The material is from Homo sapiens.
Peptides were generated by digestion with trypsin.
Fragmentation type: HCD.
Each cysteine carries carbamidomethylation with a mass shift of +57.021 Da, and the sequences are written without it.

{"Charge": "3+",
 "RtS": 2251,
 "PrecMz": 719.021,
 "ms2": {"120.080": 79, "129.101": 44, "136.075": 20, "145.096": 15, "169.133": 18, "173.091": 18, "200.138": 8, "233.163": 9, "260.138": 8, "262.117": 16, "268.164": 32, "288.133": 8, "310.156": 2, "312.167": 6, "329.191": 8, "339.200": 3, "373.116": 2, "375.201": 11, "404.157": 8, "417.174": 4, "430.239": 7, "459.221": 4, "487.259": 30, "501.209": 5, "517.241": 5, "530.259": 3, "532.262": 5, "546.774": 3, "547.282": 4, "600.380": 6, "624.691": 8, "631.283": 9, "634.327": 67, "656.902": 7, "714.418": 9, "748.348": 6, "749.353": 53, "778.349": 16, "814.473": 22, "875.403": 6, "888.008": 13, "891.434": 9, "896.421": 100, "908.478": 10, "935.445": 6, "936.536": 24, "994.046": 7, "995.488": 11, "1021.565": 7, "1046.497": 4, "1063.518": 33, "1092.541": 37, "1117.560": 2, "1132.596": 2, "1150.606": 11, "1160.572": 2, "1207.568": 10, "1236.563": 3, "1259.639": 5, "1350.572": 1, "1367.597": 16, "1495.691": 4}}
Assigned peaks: y3 +GPR at 329.191; y4 +T at 430.239; y5 +G at 487.259; y6 +F at 634.327; y7 +D at 749.353; y8 +F at 896.421; y9 +V at 995.488; y10 +P at 1092.541; y10^2+ at 546.774; y11 +D at 1207.568; y12 +C at 1367.597; y13 +K at 1495.691; y13^2+ at 748.348; y16^2+ +FNL at 935.445; b2 +AT at 173.091; b5 +IFN at 547.282; b9 at 1063.518; b9^2+ at 532.262; b10 +P at 1160.572; b11 +V at 1259.639; y3-17 at 312.167; y12-17 at 1350.572; b3-18 at 268.164; b5-17 at 530.259; b9-17 at 1046.497; a2 at 145.096; int. FN at 262.117; int. CDP at 373.116; int. IFN at 375.201; int. KCD at 404.157; int. DPVF at 459.221; int. KCDP at 501.209; int. LKCD at 517.241; Imm-F at 120.080
Best candidate: ATIFNLKCDPVFDFGTGPR 99%
Modified residues: only the fixed ones
Matched intensity: 68%
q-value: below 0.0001
Protein's organism: Homo sapiens